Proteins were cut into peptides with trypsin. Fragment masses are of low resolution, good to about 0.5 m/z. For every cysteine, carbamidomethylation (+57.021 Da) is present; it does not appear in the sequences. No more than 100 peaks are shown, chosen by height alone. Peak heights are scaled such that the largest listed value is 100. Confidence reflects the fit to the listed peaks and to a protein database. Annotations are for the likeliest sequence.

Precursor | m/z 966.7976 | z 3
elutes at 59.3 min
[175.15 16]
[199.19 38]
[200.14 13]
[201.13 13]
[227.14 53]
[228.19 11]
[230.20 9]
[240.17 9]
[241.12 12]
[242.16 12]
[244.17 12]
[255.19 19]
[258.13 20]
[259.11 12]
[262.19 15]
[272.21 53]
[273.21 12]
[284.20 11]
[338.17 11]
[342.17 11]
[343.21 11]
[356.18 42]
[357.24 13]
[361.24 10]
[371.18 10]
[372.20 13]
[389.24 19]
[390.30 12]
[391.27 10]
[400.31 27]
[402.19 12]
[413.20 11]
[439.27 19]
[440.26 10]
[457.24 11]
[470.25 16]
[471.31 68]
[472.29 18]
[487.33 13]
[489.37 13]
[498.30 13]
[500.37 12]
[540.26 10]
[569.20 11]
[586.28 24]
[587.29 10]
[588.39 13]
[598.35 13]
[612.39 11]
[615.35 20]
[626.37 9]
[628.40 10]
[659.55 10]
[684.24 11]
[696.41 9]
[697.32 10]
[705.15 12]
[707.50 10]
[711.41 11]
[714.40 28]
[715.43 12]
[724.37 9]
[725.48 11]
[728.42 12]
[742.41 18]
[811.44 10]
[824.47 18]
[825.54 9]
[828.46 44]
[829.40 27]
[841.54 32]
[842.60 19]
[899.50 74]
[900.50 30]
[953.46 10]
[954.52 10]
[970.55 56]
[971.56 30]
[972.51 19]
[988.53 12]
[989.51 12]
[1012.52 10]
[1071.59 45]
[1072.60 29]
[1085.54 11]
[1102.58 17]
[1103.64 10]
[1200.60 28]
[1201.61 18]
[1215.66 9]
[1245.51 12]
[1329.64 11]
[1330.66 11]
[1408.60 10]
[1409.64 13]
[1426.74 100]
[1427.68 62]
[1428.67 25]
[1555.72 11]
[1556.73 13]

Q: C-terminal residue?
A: R (arginine).

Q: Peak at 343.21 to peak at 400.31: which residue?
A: Observed 57.10, residue mass 57.02, matched to glycine (G).

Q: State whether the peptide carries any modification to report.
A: Nope.

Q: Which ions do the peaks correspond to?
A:
1426.74 → y14
899.50 → y9
471.31 → y5
1427.68 → y14 isotope
970.55 → y10
272.21 → y2
227.14 → b2
1071.59 → y11
828.46 → y8
199.19 → a2
841.54 → b9
900.50 → y9 isotope
1072.60 → y11 isotope
1200.60 → y12
714.40 → y7
829.40 → y8 isotope
400.31 → y4
586.28 → y6
255.19 → y2-NH3
472.29 → y5 isotope
824.47 → b9-NH3
1201.61 → y12 isotope
742.41 → b8
1102.58 → b11
175.15 → y1
470.25 → b5
715.43 → y7 isotope
988.53 → b10
343.21 → y3
1329.64 → y13
1330.66 → y13 isotope
284.20 → b3
1555.72 → y15
1085.54 → b11-NH3
811.44 → y8-NH3
628.40 → b7
1103.64 → b11 isotope
953.46 → y10-NH3
587.29 → y6 isotope
825.54 → b9-NH3 isotope
696.41 → y7-H2O
724.37 → b8-H2O
1215.66 → b12

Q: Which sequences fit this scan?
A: LLGADSANVFNIQEPEETAANQDAGAPR 0.99

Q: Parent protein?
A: Palladin (Palld, Q9ET54), residues 944 to 971.

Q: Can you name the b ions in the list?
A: b2, b3, b5, b7, b8, b9, b10, b11 and b12.